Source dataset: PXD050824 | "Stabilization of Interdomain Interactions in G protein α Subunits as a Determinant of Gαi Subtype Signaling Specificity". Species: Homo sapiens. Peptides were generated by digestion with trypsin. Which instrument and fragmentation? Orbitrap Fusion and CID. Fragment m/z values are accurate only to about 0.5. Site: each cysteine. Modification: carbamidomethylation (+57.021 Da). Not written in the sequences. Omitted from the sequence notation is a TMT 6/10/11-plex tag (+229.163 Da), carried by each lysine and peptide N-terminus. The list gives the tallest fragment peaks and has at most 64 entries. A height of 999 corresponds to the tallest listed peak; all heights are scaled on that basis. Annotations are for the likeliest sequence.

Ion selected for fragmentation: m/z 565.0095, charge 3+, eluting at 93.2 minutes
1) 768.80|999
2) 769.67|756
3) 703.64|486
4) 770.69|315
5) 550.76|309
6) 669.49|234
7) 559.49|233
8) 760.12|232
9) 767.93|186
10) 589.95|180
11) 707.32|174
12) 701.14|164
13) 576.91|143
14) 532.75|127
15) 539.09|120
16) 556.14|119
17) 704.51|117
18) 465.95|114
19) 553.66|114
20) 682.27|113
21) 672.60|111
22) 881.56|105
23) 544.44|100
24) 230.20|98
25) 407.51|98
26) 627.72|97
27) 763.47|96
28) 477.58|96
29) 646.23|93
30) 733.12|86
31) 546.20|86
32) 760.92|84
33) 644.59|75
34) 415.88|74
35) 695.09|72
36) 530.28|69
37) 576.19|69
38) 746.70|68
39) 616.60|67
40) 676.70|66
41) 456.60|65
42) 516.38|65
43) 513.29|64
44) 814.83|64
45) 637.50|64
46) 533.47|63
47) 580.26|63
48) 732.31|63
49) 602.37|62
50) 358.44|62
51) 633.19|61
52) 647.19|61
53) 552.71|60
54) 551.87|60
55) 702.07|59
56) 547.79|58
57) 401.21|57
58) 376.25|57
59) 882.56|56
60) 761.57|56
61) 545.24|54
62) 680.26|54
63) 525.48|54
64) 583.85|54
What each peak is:
763.47 y(6)
553.66 y(9)^2+
465.95 b(4)^2+
589.95 b(6)^2+
703.64 b(8)^2+
760.12 b(9)^2+
Call: KQNTFTLNLR (confidence 0.99)
Modified residues: only the fixed ones | Formula: C70[13C]8H131N19[15N]2O20 | Matched intensity: 15% | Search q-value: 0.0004 | Protein: B-cell receptor CD22 (CD22, P20273) | Residues: 288-297